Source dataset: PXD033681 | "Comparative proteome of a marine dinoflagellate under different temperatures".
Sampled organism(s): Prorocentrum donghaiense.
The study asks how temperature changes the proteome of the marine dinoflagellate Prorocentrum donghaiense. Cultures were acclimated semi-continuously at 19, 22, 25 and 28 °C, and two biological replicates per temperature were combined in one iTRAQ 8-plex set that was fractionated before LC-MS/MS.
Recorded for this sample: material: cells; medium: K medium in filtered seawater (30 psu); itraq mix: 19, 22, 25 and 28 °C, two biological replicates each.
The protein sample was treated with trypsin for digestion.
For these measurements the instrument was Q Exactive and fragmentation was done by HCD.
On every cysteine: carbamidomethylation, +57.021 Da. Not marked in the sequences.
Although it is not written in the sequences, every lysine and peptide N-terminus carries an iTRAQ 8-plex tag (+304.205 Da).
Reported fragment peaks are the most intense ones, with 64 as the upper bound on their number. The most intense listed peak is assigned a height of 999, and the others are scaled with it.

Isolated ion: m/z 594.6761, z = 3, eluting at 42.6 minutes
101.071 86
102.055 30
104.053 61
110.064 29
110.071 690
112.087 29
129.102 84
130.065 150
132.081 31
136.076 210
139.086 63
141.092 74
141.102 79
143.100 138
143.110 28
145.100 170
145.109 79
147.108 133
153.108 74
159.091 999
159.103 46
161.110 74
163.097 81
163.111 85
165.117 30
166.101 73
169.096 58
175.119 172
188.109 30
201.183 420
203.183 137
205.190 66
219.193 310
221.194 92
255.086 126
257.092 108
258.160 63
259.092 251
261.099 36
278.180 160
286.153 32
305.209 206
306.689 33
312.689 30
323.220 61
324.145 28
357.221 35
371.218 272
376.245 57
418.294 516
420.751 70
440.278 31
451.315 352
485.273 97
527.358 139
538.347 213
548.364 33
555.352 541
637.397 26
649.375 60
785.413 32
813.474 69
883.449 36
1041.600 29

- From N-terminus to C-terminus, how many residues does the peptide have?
  Residue count: 9.

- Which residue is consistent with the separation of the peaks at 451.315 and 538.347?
  The separation is 87.032, consistent with serine (S) at residue mass 87.032.

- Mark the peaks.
  451.315,y_1
538.347,y_2
813.474,y_4
418.294,b_1
555.352,b_2
278.180,b_2++
371.218,b_3++
420.751,b_4++
485.273,b_5++
649.375,y_3-NH3
527.358,a_2
258.160,int(WV-CO)
286.153,int(WV)
324.145,int(HW)
101.071,immonium Q
102.055,immonium E
110.071,immonium H
159.091,immonium W
305.209,intact tag

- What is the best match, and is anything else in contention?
  1. LHWVEFQSK - 99%

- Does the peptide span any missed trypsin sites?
  Zero missed sites.

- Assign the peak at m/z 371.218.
  m/z 371.218 = b_3++; the first 3 residues (LHW), charge 2+.

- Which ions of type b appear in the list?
  b1, b2, b3, b4 and b5.